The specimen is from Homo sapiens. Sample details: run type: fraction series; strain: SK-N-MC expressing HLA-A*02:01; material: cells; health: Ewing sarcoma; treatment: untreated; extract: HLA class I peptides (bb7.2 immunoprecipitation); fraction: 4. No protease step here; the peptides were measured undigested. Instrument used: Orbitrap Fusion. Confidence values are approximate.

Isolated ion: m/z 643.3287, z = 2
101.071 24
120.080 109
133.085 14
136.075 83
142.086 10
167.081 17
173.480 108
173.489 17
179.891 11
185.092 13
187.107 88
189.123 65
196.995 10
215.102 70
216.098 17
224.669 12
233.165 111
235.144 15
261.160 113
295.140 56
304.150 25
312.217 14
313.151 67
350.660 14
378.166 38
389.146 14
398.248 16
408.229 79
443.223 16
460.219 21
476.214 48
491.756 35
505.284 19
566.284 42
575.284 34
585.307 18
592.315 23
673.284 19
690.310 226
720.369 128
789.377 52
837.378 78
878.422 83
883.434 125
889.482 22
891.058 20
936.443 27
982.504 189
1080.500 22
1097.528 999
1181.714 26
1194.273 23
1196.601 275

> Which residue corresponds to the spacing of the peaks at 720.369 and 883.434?
The interval measures 163.065 and matches tyrosine (Y), residue mass 163.063.

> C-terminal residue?
Alanine, i.e. A.

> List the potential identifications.
FLFPSQYVDVA
Certainty: very high, 99%
Alternative assignments: none close

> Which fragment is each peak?
1097.528 b(9)
1196.601 b(10)
690.310 int. PSQYVD
982.504 b(8)
720.369 b(6)
883.434 b(7)
261.160 b(2)
233.165 a(2)
120.080 Imm-F
187.107 int. VD-CO
136.075 Imm-Y
878.422 y(8)
408.229 b(3)
215.102 int. VD
313.151 int. PSQ
189.123 y(2)
295.140 int. PSQ-H2O
476.214 int. PSQY
566.284 y(5)
378.166 int. YVD
575.284 int. PSQYV
304.150 y(3)
101.071 Imm-Q
592.315 b(5)
1080.500 b(9)-NH3
460.219 int. FPSQ
505.284 b(4)
167.081 int. PS-H2O
216.098 int. SQ
185.092 int. PS

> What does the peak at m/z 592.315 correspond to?
m/z 592.315 is b(5): the first 5 residues (FLFPS), charge 1+.

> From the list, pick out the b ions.
b2, b3, b4, b5, b6, b7, b8, b9 and b10.

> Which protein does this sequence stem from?
Protein transport protein Sec24D (SEC24D, O94855), residues 635 to 645.